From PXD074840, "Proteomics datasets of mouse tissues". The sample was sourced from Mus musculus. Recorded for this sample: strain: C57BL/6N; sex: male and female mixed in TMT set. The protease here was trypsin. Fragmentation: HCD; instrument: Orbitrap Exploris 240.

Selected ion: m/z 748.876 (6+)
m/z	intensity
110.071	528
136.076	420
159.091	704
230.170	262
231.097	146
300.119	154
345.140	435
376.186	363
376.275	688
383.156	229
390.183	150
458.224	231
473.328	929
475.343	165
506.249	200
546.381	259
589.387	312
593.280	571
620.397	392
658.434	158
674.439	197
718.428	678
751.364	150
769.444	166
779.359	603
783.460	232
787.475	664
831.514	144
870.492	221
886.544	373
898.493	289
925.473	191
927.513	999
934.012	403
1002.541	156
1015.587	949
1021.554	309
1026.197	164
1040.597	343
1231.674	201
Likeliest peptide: (tmt)-EM(ox)SWIADTYASTIGHYDINAHAC(cam)VTGK(tmt)PISQGGIHGR - 90%
Modified residues: a TMT 6/10/11-plex tag on the N-terminus, oxidation on M2, carbamidomethylation on C23 and a TMT 6/10/11-plex tag on K27; Monoisotopic mass: 4487.2156 Da; Bond coverage: 8 of 36; From protein: Glutamate dehydrogenase 1, mitochondrial (Glud1, P26443); Position in protein: 232-268; Taxon: Mus musculus; Residues whose order the peaks leave open: E1-M2, I5-I13, G14-A20, C23-K27, P28-R37
Peaks accounted for:
  1021.554 y10
  898.493 y15(2+)
  934.012 y16(2+)
  1002.541 y17(2+)
  925.473 y24(3+)
  506.249 b2
  593.280 b3
  779.359 b4
  751.364 a4
  110.071 immonium H
  136.076 immonium Y
  159.091 immonium W
  230.170 cleaved tag
Probably co-isolated: (tmt)-TITLEVEPSDTIENVK(tmt)/3 at m/z 749.42, with y1 376.275, y2 475.343, y3 589.387, b4 658.434, y4 718.428, b5 787.475, y5 831.514, b6 886.544, b7 1015.587, y9 1231.674